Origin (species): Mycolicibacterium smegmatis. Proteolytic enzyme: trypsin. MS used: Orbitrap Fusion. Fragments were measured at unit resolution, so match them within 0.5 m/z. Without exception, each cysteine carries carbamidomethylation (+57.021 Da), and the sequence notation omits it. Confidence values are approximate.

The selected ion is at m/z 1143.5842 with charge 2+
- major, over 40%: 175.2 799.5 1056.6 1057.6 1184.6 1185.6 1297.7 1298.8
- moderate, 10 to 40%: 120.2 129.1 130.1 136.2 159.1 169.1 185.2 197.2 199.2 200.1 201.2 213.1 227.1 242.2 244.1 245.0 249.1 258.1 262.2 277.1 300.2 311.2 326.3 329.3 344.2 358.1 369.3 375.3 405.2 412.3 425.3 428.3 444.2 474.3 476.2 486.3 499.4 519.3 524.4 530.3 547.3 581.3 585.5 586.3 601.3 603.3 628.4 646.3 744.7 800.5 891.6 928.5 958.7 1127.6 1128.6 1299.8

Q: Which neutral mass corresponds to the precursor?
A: 2285.154 Da, the result of (m/z minus 1.00728) times 2.

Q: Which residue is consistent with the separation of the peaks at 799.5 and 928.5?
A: The gap amounts to 129.0; the matching residue is glutamate (E) at residue mass 129.0.

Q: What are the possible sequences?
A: FEQAAVDEVLGAGAEPVEVLSR
Match confidence: 0.99

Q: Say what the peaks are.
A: {"y1+": 175.2, "y2+": 262.2, "y3+": 375.3, "y4+": 474.3, "y5+": 603.3, "y7+": 799.5, "y8+": 928.5, "y10+": 1056.6, "y11+": 1127.6, "y12+": 1184.6, "y13+": 1297.7, "b2+": 277.1, "b3+": 405.2, "b4+": 476.2, "b5+": 547.3, "b6+": 646.3, "y2-H2O+": 244.1, "y3-NH3+": 358.1, "y5-H2O+": 585.5, "b5-NH3+": 530.3, "b6-H2O+": 628.4, "a2+": 249.1, "a5+": 519.3, "y7+ isotope": 800.5, "y10+ isotope": 1057.6, "y11+ isotope": 1128.6, "y13+ isotope": 1298.8}